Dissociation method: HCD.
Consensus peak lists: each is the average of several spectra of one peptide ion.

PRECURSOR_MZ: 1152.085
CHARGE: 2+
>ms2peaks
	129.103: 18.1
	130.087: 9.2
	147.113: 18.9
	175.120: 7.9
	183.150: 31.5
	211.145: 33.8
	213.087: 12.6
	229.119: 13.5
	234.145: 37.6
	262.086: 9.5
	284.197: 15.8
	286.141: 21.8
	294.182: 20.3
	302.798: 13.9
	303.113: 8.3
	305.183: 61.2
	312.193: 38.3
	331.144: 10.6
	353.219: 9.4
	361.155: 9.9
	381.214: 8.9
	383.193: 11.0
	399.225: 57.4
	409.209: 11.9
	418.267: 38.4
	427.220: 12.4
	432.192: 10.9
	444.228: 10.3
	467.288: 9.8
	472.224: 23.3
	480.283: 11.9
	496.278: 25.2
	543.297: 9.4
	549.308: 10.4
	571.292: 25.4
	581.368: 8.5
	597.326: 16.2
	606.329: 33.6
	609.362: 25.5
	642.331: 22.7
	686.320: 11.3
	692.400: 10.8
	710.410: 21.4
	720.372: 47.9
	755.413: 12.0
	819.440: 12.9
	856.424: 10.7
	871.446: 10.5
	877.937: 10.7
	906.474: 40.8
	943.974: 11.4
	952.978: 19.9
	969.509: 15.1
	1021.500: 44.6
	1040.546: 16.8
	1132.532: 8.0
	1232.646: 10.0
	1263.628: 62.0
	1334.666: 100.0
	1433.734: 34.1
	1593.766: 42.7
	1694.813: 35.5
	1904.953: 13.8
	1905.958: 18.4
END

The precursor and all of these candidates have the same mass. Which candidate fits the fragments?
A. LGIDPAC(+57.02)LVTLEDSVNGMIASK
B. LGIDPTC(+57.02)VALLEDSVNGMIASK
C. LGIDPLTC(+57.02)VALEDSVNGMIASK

It is C, LGIDPLTC(+57.02)VALEDSVNGMIASK. Counting the matched b and y ions gives 17 for A, 19 for B and 24 for C.

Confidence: 0.99
Matched peaks: {"y1": 147.113, "y2": 234.145, "y3": 305.183, "y4": 418.267, "y5": 549.308, "y6": 606.329, "y7": 720.372, "y8": 819.440, "y9": 906.474, "y10": 1021.500, "y12": 1263.628, "y13": 1334.666, "y14": 1433.734, "y15": 1593.766, "y16": 1694.813, "y18": 1904.953, "y18++": 952.978, "b3": 284.197, "b4": 399.225, "b5": 496.278, "b6": 609.362, "b7": 710.410, "b9": 969.509, "b10": 1040.546, "y1-H2O": 129.103, "y1-NH3": 130.087, "y11-H2O": 1132.532, "y18-H2O++": 943.974, "b4-H2O": 381.214, "b7-H2O": 692.400, "a6": 581.368, "internal PL-CO": 183.150, "internal PL": 211.145, "internal DP": 213.087, "internal ID": 229.119, "internal TC(+57.02)": 262.086, "internal GID": 286.141, "internal PLT-H2O": 294.182, "internal NGM": 303.113, "internal PLT": 312.193, "internal C(+57.02)VA": 331.144, "internal TC(+57.02)V": 361.155, "internal GIDP": 383.193, "internal DPLT": 427.220, "internal TC(+57.02)VA": 432.192, "internal C(+57.02)VAL": 444.228, "internal PLTC(+57.02)": 472.224, "internal PLTC(+57.02)V": 571.292, "internal PLTC(+57.02)VA": 642.331, "y18 M+1": 1905.958}